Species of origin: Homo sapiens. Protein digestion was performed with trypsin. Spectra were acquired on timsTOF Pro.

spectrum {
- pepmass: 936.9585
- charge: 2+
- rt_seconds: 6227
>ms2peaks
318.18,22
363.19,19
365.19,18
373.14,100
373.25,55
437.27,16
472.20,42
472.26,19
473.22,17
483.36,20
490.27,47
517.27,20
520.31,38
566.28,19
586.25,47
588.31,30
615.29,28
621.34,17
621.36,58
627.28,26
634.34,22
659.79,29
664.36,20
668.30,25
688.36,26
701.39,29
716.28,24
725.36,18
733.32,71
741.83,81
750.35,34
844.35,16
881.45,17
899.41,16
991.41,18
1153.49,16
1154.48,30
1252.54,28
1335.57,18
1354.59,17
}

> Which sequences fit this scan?
DQEVNFQEYVTFLGAL
Posterior probability: 0.99

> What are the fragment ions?
- int(FLG), 318.18
- b3+, 373.14
- y4+, 373.25
- b4+, 472.20
- y5+, 520.31
- b5+, 586.25
- y6+, 621.36
- b6-NH3+, 716.28
- b6+, 733.32
- b7-NH3+, 844.35
- b9+, 1153.49
- b10+, 1252.54

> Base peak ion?
That's b3+ at m/z 373.14, in other words the first 3 residues (DQE), charge 1+.